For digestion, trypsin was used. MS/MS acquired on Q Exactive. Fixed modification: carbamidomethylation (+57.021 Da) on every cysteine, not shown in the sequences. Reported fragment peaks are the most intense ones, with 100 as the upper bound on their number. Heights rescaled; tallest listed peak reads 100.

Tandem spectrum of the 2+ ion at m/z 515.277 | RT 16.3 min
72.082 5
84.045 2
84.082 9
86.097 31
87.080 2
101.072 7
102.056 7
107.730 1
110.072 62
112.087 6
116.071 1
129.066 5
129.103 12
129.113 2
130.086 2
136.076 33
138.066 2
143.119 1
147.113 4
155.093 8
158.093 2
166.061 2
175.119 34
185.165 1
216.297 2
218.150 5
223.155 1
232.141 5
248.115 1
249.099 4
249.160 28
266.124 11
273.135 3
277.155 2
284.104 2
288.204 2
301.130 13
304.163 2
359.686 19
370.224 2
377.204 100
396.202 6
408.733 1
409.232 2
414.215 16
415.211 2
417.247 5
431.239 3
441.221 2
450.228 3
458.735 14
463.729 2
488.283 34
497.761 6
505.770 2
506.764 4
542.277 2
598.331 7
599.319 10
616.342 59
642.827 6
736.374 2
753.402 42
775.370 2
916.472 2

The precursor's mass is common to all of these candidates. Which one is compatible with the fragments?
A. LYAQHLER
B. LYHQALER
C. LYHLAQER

Selected: B, LYHQALER.

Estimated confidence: almost certain
Fragment assignments: 377.204: y6^2+, 110.072: imm H, 616.342: y5, 753.402: y6, 488.283: y4, 175.119: y1, 136.076: imm Y, 86.097: imm L/I, 249.160: a2, 414.215: b3, 458.735: y7^2+, 301.130: internal YH, 266.124: internal HQ, 599.319: y5-NH3, 101.072: imm Q, 102.056: imm E, 598.331: y5-H2O, 396.202: b3-H2O, 112.087: imm R-NH3, 417.247: y3, 506.764: prec-NH3^2+, 450.228: y7-NH3^2+, 273.135: internal YH-CO, 84.045: imm E-H2O, 916.472: y7, 736.374: y6-NH3, 304.163: y2, 158.093: y1-NH3, 129.113: imm R, 542.277: b4, 277.155: b2